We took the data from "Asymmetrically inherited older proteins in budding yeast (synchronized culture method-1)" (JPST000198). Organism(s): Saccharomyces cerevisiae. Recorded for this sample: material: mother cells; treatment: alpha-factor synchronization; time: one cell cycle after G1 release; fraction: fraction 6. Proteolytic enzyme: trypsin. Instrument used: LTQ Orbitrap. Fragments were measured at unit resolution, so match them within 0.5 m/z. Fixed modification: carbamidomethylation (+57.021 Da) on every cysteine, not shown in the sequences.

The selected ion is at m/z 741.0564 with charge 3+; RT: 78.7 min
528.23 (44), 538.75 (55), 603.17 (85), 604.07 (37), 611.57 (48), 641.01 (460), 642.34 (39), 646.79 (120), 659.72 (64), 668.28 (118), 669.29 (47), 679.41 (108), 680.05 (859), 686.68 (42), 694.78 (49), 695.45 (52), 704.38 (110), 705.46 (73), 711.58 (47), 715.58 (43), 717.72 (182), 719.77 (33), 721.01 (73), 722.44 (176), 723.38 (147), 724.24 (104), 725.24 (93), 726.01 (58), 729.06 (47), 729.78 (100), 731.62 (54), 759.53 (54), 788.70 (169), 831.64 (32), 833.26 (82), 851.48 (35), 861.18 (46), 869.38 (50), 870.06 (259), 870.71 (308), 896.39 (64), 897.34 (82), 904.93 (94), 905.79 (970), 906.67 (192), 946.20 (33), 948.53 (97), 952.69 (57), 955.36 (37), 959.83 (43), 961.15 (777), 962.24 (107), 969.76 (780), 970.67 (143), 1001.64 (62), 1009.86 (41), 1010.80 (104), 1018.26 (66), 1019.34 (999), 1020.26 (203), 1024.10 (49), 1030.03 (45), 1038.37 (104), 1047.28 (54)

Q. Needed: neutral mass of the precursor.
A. The calculation (m/z − 1.00728) × 3 returns 2220.147 Da.

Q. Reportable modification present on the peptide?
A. Modifications to report: none.

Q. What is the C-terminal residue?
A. Lysine, symbol K.

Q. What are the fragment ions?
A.
mz,ion
704.38,y6
833.26,y7
948.53,y8
603.17,y10²⁺
788.70,y13²⁺
870.06,y14²⁺
905.79,y15²⁺
969.76,y16²⁺
1019.34,y17²⁺
680.05,y17³⁺
717.72,y18³⁺
759.53,b13²⁺
1038.37,b18²⁺

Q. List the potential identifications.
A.
1) ALVQAYEELKKDECGNLLK (almost certain, 99%)

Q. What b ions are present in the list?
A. b13 and b18.

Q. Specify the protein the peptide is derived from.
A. N-terminal acetyltransferase B complex subunit MDM20 (MDM20, Q12387), residues 752 to 770.

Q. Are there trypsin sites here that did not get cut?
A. 2: after K10 and K11.